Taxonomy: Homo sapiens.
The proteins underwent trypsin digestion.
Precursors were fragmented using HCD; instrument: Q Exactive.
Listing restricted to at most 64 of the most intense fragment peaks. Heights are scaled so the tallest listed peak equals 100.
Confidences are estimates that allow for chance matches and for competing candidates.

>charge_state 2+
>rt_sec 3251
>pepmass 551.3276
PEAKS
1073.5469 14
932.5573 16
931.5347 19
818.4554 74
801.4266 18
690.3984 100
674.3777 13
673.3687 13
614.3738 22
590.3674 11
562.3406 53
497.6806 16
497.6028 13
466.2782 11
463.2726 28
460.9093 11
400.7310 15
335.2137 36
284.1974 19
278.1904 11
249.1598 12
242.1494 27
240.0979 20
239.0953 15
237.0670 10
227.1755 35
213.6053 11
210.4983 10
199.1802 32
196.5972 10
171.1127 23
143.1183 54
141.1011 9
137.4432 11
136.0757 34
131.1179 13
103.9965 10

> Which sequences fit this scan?
GLLQQVQGPR[+6.0201]
How sure: 99%

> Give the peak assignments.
{"143.1183": "a2", "171.1127": "b2", "199.1802": "internal-LL-CO", "227.1755": "internal-LL", "242.1494": "internal-LQ", "278.1904": "y2", "284.1974": "b3", "335.2137": "y3", "463.2726": "y4", "466.2782": "y8++", "562.3406": "y5", "673.3687": "y6-NH3", "690.3984": "y6", "801.4266": "y7-NH3", "818.4554": "y7", "931.5347": "y8"}

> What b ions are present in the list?
b2 and b3.

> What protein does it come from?
Transmembrane protein 214 (TMEM214, Q6NUQ4), residues 470 to 479.